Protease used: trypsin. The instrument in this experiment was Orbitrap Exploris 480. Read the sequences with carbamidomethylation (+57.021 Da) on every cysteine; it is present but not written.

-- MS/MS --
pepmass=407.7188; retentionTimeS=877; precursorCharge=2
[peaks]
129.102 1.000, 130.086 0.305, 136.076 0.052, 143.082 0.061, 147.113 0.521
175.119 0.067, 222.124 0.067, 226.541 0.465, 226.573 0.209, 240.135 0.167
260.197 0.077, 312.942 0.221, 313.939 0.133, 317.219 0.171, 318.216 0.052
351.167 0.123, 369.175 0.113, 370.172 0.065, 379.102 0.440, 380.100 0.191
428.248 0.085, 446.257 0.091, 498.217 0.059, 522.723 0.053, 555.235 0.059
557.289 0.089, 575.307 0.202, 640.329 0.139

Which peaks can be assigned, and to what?
147.11 y1+ +K | 260.20 y2+ +L | 317.22 y3+ +G | 446.26 y4+ +E | 575.31 y5+ +E | 240.14 b2+ +(-17.03)-QK | 369.18 b3+ +E | 498.22 b4+ +E | 555.24 b5+ +G | 129.10 y1-H2O+ | 130.09 y1-NH3+ | 428.25 y4-H2O+ | 557.29 y5-H2O+ | 222.12 b2-H2O+ | 351.17 b3-H2O+

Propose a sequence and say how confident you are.
(-17.03)-QKEEGLK
Probability correct: 0.99
Lower-ranked matches: none close

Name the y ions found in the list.
y1, y2, y3, y4 and y5.